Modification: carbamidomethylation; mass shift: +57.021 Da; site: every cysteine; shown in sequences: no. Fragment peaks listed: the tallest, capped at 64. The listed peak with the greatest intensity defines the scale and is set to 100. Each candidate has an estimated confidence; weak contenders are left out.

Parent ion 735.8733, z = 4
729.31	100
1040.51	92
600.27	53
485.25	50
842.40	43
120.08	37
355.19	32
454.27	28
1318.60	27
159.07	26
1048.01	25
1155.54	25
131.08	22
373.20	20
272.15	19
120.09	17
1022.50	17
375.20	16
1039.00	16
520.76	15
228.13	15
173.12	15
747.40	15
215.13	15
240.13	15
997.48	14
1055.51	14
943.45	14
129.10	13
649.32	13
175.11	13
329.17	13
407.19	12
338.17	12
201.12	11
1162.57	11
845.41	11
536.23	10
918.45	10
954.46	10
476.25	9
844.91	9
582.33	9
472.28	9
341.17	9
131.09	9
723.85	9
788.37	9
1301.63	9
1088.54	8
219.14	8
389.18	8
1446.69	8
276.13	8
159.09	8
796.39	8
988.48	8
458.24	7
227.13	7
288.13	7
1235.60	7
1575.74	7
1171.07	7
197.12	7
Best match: SALTVQFVTGTFIEKYDPTIEDFYR
Assignment confidence: 99%
Other candidates: -
Mods: none; Mass error: +1.6 ppm; Matched intensity: 60%
What each peak is:
- 375.20: internal-VQF
- 407.19: internal-KYD
- 454.27: b5-H2O
- 472.28: b5
- 476.25: internal-TVQF
- 485.25: y3
- 520.76: y8^2
- 536.23: internal-EKYD
- 582.33: b6-H2O
- 600.27: y4
- 723.85: y11^2
- 729.31: y5
- 747.40: b7
- 788.37: y12^2
- 842.40: y6
- 844.91: y13^2
- 845.41: y13^2 iso1
- 918.45: y14^2
- 943.45: y7
- 988.48: y16-H2O^2
- 997.48: y16^2
- 1022.50: y8-H2O
- 1039.00: y17-H2O^2
- 1040.51: y8
- 1048.01: y17^2
- 1155.54: y9
- 1171.07: y19^2
- 1318.60: y10
- 1446.69: y11
- 1575.74: y12

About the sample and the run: The biological source of the sample is Homo sapiens. Proteolysis was carried out with trypsin. Precursor fragmentation: HCD.